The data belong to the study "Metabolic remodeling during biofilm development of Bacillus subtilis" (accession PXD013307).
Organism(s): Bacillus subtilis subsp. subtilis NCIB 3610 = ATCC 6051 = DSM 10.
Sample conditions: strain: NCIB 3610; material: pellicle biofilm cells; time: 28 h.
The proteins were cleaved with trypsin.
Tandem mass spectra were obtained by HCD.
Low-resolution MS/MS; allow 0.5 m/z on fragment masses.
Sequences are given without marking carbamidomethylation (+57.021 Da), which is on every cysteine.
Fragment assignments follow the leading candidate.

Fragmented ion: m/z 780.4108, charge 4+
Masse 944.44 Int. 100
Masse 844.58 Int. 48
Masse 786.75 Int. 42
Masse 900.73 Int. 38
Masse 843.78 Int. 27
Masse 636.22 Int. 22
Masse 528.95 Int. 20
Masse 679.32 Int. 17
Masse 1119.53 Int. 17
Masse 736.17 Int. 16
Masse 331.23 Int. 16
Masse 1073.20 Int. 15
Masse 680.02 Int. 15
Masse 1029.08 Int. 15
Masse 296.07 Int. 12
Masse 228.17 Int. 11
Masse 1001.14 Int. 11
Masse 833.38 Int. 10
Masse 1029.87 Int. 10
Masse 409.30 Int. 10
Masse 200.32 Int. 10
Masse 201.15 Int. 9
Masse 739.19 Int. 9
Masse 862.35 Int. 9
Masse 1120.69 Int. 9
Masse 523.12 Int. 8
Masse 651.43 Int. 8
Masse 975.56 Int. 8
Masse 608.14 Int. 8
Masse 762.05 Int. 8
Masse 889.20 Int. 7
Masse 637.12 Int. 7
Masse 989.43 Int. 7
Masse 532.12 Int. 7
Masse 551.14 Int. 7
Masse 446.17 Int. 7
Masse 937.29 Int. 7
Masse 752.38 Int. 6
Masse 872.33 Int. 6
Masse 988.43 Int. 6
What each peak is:
228.17 b2
331.23 y2
446.17 y3
523.12 b5
528.95 y9^2
532.12 b10^2
636.22 b6
637.12 b6 isotope
679.32 y11^2
736.17 y12^2
786.75 y13^2
843.78 y14^2
862.35 b8
872.33 y7
900.73 y15^2
944.44 y16^2
975.56 b9
1029.08 y18^2
1119.53 b11
1120.69 b11 isotope
Best candidate: NIGTHLPELSGLSIDTLWDLAITPDDRR
Estimated confidence: 0.99
Runners-up: none close
Modifications: none; Backbone bonds with an ion: 17 of 27; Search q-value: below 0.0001; Protein: Carbamoyl phosphate synthase arginine-specific large chain (carB, P18185); Protein's organism: Bacillus subtilis; Residues whose order the peaks leave open: N1-I2, G3-H5, P7-E8, W18-D19, L20-A21, I22-D25